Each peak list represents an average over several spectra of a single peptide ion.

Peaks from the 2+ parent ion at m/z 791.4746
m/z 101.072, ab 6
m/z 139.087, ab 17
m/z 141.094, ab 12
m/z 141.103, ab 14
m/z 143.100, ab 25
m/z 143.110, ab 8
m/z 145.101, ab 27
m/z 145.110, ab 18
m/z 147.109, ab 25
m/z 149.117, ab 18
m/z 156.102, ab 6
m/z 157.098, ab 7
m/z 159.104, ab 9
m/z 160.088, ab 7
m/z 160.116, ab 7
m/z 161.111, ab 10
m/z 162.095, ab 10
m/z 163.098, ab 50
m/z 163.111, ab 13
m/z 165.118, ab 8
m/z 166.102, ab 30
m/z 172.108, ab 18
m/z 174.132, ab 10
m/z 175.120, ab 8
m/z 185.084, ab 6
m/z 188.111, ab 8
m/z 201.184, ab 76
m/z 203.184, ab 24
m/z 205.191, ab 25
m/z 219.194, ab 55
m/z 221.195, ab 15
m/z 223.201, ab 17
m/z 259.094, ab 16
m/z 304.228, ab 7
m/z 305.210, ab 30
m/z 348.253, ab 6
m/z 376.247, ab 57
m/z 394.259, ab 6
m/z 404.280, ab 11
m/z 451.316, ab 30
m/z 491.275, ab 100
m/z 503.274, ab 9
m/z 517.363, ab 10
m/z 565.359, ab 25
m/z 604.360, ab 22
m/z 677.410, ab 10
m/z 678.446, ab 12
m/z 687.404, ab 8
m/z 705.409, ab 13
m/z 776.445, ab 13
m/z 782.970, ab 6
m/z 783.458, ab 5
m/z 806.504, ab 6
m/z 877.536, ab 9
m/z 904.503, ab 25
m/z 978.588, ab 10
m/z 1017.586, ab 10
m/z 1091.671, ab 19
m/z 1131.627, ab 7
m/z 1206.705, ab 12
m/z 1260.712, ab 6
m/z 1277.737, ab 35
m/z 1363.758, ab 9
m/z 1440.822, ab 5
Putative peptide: [iTRAQ8plex]-AN[Deamidated]LTAQINK[iTRAQ8plex] (prob. 0.99)
Formula: C55[13C]14H120N18[15N]2O21; Calculated mass: 1580.9347 Da; Explained intensity: 38%; Backbone bonds with an ion: 8 of 8; From protein: Small ribosomal subunit protein bS20 (rpsT, P0A7U7); Protein positions: 77-85; Taxon: Escherichia coli
Identified fragments:
451.316,y1
565.359,y2
678.446,y3
806.504,y4
877.536,y5
978.588,y6
1091.671,y7
1206.705,y8
376.247,b1
491.275,b2
604.360,b3
705.409,b4
776.445,b5
904.503,b6
1017.586,b7
1131.627,b8
687.404,b4-H2O
348.253,a1
677.410,a4
101.072,imm(Q)
305.210,whole tag

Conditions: Origin (species): Escherichia coli. Precursor fragmentation: HCD.